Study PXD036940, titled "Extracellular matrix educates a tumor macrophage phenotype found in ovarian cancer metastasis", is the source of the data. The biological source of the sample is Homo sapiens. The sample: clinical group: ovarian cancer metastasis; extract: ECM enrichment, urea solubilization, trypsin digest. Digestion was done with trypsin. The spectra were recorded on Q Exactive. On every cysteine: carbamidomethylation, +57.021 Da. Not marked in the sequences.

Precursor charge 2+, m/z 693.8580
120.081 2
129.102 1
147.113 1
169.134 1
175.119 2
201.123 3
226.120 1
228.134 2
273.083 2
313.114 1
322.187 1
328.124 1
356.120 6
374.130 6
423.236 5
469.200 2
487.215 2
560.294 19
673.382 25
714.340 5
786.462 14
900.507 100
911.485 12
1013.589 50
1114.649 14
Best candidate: [+43.0058]-DNTINLIHTFR
Confidence: 0.85
PTMs: carbamylation on the N-terminus
Calculated monoisotopic mass: 1385.7052 Da
Precursor mass error: -2.7 ppm
Matched intensity: 87%
Source protein: Actin-related protein 2/3 complex subunit 2 (ARPC2, O15144)
Protein positions: 238-248
Protein's organism: Homo sapiens
Neutral mass: 1385.701 Da
Identified fragments: 900.507 -> y7, 1013.589 -> y8, 673.382 -> y5, 560.294 -> y4, 786.462 -> y6, 356.120 -> b3-H2O, 374.130 -> b3, 714.340 -> b6, 423.236 -> y3, 273.083 -> b2, 120.081 -> imm F, 228.134 -> int. IN, 487.215 -> b4, 175.119 -> y1, 469.200 -> b4-H2O, 322.187 -> y2